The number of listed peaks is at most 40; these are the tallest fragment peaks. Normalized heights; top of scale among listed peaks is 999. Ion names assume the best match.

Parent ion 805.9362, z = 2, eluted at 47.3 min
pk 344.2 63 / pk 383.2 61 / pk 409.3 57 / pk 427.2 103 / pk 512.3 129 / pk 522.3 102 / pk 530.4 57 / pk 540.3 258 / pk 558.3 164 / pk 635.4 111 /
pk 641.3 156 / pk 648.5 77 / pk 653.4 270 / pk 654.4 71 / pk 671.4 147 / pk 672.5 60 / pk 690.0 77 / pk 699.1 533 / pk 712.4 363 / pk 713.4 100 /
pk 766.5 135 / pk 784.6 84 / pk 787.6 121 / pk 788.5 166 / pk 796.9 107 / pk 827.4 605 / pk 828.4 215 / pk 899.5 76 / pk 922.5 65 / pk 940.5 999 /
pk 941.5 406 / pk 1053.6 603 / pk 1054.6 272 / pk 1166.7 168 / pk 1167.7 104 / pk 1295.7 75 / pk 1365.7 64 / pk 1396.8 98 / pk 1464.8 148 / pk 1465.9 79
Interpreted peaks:
383.2	y3
512.3	y4
641.3	y5
712.4	y6
827.4	y7
940.5	y8
1053.6	y9
1166.7	y10
1295.7	y11
648.5	y11++
1396.8	y12
699.1	y12++
558.3	b5
671.4	b6
784.6	b7
899.5	b8
1365.7	b12
1464.8	b13
922.5	y8-H2O
690.0	y12-H2O++
427.2	b4-H2O
540.3	b5-H2O
653.4	b6-H2O
766.5	b7-H2O
530.4	a5
796.9	parent-H2O++
672.5	b6 isotope
713.4	y6 isotope
828.4	y7 isotope
941.5	y8 isotope
1054.6	y9 isotope
1167.7	y10 isotope
1465.9	b13 isotope
Possible identities:
1. TLTELILDAQ(deam)EHVK (99%)
Modifications: deamidation on Q10
Formula: C71H119N17O25
Monoisotopic mass: 1609.8563 Da
Error: +1.0 ppm
Backbone bonds with an ion: 12 of 13
Taxon: Homo sapiens
Measured neutral mass: 1609.858 Da

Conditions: Origin (species): Homo sapiens. CARPID: dCasRx-guided biotin ligase labelling of lncRNA-proximal proteins in HEK293T cells, streptavidin enrichment of biotinylated proteins, digestion and quantitative LC-MS/MS. The peptides result from digestion with trypsin. The fragment scans are low resolution (about ±0.5 m/z).